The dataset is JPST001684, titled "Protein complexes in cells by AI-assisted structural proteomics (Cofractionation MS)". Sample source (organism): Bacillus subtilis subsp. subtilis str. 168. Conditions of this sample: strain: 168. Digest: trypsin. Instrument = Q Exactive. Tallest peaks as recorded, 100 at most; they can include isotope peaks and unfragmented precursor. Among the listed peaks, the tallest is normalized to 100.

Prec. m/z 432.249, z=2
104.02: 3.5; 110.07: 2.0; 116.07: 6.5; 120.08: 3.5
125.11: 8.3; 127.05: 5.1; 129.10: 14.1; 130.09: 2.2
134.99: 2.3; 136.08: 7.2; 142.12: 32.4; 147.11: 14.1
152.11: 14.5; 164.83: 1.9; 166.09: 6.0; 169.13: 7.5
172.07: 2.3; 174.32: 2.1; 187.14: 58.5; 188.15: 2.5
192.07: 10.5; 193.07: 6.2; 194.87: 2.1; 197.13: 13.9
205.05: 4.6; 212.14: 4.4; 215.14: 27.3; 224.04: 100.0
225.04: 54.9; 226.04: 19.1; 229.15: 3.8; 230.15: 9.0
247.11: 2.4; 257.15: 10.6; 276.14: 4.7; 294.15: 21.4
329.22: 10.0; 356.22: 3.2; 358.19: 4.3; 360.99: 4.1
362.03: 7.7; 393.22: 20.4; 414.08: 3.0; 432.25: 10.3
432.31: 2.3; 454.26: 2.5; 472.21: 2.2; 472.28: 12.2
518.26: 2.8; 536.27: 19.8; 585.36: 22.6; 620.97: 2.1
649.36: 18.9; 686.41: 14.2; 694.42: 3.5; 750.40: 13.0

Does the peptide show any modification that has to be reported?
Yes. What should be reported: methylation on E4 and oxidation on M6.

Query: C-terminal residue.
It is lysine (K).

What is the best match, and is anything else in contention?
#1 LTIE[+14.0157]VM[+15.9949]K | 0.85

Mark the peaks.
| m/z | ion |
|---|---|
| 147.11 | y1 |
| 294.15 | y2 |
| 393.22 | y3 |
| 536.27 | y4 |
| 649.36 | y5 |
| 750.40 | y6 |
| 215.14 | b2 |
| 129.10 | y1-H2O |
| 130.09 | y1-NH3 |
| 230.15 | y2-CH4SO |
| 276.14 | y2-H2O |
| 329.22 | y3-CH4SO |
| 472.28 | y4-CH4SO |
| 518.26 | y4-H2O |
| 585.36 | y5-CH4SO |
| 686.41 | y6-CH4SO |
| 197.13 | b2-H2O |
| 187.14 | a2 |
| 356.22 | IE[+14.0157]V internal |
| 188.15 | a2 isotope |

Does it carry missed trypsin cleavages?
None.

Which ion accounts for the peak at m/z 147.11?
The ion y1 gives the peak at m/z 147.11; it corresponds to the last residue (K), charge 1+.

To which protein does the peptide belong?
Aerobic glycerol-3-phosphate dehydrogenase (glpD, P18158), residues 176 to 182 (other genes whose proteins hold it: 1).